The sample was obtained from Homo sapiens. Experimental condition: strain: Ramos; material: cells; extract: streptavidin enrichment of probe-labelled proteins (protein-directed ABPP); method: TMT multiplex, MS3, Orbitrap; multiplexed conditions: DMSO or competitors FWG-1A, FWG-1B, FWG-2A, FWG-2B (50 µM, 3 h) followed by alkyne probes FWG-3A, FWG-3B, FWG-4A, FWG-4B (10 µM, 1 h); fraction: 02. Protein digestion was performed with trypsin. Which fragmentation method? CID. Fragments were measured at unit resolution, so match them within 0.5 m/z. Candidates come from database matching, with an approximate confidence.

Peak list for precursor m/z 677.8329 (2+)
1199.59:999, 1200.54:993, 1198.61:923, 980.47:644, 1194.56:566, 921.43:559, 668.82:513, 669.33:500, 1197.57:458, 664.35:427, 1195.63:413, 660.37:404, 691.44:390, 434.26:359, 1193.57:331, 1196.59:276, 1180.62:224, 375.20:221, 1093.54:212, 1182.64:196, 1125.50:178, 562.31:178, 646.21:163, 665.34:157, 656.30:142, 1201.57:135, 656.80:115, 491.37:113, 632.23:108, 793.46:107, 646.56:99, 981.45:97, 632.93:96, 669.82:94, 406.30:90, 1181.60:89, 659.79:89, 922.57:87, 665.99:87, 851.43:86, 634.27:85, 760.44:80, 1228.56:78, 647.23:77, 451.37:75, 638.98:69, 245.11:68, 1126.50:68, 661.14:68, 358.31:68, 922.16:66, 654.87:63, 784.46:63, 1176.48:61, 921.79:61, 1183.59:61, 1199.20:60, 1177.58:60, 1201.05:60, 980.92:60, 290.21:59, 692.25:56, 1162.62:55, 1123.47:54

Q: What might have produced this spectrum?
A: (tmtpro)-EGAEC(cam)ELSR, 0.99

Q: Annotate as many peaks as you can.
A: 980.47 [b6] | 921.43 [y8] | 668.82 [p-H2O++] | 664.35 [y5] | 691.44 [b4] | 434.26 [b1] | 1180.62 [b8] | 375.20 [y3] | 1093.54 [b7] | 562.31 [b3] | 665.34 [y5 isotope] | 491.37 [b2] | 793.46 [y6] | 406.30 [a1] | 1181.60 [b8 isotope] | 851.43 [b5] | 245.11 [y2-NH3] | 358.31 [y3-NH3] | 692.25 [b4 isotope] | 1162.62 [b8-H2O]

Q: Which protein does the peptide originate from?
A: Stromal interaction molecule 2 (STIM2, Q9P246), residues 309 to 317.